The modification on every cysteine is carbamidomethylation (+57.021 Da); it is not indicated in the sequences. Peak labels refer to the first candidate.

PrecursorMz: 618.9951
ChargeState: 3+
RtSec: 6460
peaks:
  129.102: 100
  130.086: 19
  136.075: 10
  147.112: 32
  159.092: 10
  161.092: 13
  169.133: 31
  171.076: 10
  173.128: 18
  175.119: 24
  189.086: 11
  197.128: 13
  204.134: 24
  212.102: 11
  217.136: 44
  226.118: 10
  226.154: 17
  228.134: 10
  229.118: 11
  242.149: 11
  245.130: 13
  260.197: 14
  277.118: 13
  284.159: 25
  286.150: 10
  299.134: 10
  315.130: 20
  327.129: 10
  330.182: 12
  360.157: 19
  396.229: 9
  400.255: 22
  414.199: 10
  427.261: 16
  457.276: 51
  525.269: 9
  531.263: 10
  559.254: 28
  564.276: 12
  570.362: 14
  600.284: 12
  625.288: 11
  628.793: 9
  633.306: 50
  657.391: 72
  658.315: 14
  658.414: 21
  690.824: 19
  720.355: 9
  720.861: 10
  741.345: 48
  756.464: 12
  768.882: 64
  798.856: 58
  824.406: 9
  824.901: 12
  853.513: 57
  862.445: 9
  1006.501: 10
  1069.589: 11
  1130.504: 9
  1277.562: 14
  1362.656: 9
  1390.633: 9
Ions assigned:
m/z 129.102: y1-H2O
m/z 130.086: y1-NH3
m/z 147.112: y1
m/z 204.134: y2
m/z 217.136: a2
m/z 245.130: b2
m/z 284.159: PVS internal
m/z 315.130: DAQ internal
m/z 360.157: b3
m/z 400.255: y4
m/z 414.199: DAQV internal
m/z 427.261: y9²⁺
m/z 457.276: y5
m/z 531.263: a5
m/z 559.254: b5
m/z 570.362: y6
m/z 657.391: y7
m/z 658.315: b6
m/z 756.464: y8
m/z 853.513: y9
m/z 1069.589: y11
Ranked matches:
#1 MLDAQVQTDPVSIGPVGK (99%)
Mods: none
Error: +4.2 ppm
Explained intensity: 47%
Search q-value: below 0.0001
Observed mass: 1853.963 Da
Stretches of unproven order: M1-L2, A4-Q5, T8-D9, P15-V16

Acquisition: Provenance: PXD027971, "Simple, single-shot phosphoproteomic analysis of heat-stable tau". Species in the dataset: Macaca mulatta and Rattus norvegicus. Conditions of this sample: material: dorsolateral prefrontal cortex; time: 15.5 years of age; age group: young; extract: heat-stable fraction, total lysate (unenriched). Proteins were digested with trypsin. Measurements were performed with Q Exactive as the instrument.